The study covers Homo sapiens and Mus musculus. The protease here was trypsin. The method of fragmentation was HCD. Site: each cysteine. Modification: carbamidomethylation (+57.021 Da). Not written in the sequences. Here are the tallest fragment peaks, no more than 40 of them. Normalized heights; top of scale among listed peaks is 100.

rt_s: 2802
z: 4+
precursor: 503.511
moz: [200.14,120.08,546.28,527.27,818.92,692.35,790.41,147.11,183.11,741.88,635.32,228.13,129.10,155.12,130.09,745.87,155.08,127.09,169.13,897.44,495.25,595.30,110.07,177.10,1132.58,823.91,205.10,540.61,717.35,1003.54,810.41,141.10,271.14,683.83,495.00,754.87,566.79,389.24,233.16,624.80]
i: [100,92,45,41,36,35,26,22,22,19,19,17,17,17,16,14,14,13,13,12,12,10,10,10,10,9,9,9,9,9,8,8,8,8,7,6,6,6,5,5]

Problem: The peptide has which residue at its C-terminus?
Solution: Lysine [K].

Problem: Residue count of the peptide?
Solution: A total of 17 residues.

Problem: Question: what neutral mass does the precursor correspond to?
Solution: Evaluating 4 × (m/z − 1.00728) gives 2010.015 Da.

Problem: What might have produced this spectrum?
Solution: NLFGPVNHEELTRDLEK
Confidence: 99%

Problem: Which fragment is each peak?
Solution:
- immonium H, 110.07
- immonium F, 120.08
- int GP-CO, 127.09
- y1-H2O, 129.10
- y1-NH3, 130.09
- y1, 147.11
- int GP, 155.08
- int FG-CO, 177.10
- a2, 200.14
- int FG, 205.10
- b2, 228.13
- y3, 389.24
- y13+++, 527.27
- y14+++, 546.28
- y9++, 566.79
- y15+++, 595.30
- y10++, 635.32
- y11-NH3++, 683.83
- y11++, 692.35
- y12++, 741.88
- b13-NH3++, 745.87
- y13++, 790.41
- y14-NH3++, 810.41
- y14++, 818.92
- y8, 1003.54
- y9, 1132.58